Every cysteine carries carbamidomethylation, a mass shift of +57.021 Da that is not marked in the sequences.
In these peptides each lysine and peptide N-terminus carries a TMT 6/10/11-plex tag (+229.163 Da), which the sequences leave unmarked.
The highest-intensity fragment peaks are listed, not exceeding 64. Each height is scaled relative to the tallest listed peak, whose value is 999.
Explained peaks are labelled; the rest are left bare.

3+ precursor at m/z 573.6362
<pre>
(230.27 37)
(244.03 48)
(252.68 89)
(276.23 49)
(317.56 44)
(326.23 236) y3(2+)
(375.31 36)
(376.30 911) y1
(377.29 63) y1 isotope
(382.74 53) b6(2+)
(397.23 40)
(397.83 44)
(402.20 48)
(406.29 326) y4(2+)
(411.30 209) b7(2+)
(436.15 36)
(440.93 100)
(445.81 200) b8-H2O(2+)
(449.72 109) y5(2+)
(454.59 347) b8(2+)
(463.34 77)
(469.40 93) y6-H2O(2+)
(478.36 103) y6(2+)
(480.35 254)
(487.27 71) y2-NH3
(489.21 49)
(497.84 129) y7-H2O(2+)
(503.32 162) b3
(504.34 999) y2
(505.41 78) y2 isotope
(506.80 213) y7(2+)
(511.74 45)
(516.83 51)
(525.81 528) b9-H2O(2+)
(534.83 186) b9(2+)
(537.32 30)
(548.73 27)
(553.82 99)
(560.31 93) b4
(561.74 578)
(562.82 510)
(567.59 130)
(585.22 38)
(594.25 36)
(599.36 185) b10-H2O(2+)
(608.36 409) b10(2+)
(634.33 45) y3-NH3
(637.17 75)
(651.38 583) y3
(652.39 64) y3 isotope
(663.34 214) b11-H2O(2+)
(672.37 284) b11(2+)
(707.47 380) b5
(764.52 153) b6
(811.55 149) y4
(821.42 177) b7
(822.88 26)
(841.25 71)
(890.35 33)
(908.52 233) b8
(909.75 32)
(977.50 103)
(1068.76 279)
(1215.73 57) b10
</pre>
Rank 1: SSVGFGGSCFQK
Confidence in the match: 99%
PTMs: only the fixed ones | Molecular formula: C70[13C]8H121N17[15N]2O22S | Calculated monoisotopic mass: 1717.8863 Da | Mass error: +0.3 ppm | Neutral mass: 1717.887 Da

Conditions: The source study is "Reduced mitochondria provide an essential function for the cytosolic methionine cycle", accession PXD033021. Sample: Paratrimastix pyriformis. Protease: trypsin. MS2 spectra: CID, acquired on Orbitrap Fusion. MS2 resolution: low (0.5 m/z tolerance).